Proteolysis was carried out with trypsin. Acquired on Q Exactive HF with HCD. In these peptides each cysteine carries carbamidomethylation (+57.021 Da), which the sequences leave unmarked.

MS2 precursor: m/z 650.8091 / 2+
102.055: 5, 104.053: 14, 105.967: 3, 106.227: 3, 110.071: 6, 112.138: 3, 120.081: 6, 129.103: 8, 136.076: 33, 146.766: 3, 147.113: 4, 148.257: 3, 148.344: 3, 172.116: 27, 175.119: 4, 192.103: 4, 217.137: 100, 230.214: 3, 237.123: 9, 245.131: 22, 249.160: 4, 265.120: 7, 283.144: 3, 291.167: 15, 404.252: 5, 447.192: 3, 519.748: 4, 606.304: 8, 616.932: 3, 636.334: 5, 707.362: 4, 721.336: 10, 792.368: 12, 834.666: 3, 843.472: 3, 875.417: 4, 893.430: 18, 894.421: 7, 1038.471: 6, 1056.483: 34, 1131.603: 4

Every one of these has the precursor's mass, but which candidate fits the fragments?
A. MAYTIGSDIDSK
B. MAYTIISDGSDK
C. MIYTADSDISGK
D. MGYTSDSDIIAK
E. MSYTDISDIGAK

The answer is C. Matches (b and y ions) = 2 for A, 2 for B, 9 for C, 1 for D and 1 for E.

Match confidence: confident, 99%
Assignments:
- a2, 217.137
- y10, 1056.483
- imm(Y), 136.076
- b2, 245.131
- y9, 893.430
- y3, 291.167
- imm(M), 104.053
- y8, 792.368
- y7, 721.336
- int. YT-CO, 237.123
- y6, 606.304
- y1-H2O, 129.103
- int. YT, 265.120
- y10-H2O, 1038.471
- y4, 404.252
- y1, 147.113
- y10-H2O++, 519.748
- y9-H2O, 875.417